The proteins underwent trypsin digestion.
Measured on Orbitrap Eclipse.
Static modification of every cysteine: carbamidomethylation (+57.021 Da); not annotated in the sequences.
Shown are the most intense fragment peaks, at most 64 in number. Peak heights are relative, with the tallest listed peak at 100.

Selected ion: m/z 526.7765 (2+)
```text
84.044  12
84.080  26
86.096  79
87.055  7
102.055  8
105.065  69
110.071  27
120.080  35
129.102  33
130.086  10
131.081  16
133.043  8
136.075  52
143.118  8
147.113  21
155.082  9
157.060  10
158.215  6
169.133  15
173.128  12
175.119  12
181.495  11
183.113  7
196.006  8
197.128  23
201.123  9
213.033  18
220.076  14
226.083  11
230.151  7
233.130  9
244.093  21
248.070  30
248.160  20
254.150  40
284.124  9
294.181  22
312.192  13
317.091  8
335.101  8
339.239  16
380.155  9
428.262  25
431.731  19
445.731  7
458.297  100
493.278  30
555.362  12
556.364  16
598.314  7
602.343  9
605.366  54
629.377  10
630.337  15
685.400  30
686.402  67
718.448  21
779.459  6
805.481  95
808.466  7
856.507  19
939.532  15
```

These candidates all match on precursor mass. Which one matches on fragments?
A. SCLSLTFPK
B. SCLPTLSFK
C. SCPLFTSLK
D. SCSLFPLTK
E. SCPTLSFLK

SCSLFPLTK, labeled D. Tally of matched b and y ions: 4 for A, 4 for B, 3 for C, 8 for D and 3 for E.

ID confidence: confident
Ion assignments: 84.08 imm(K-NH3), 86.10 imm(L/I), 120.08 imm(F), 129.10 y1-H2O, 130.09 y1-NH3, 133.04 imm(C(cam)), 147.11 y1, 220.08 a2, 230.15 y2-H2O, 248.07 b2, 248.16 y2, 294.18 y5-H2O(2+), 312.19 internal-PLT, 317.09 b3-H2O, 335.10 b3, 458.30 y4, 605.37 y5, 718.45 y6, 805.48 y7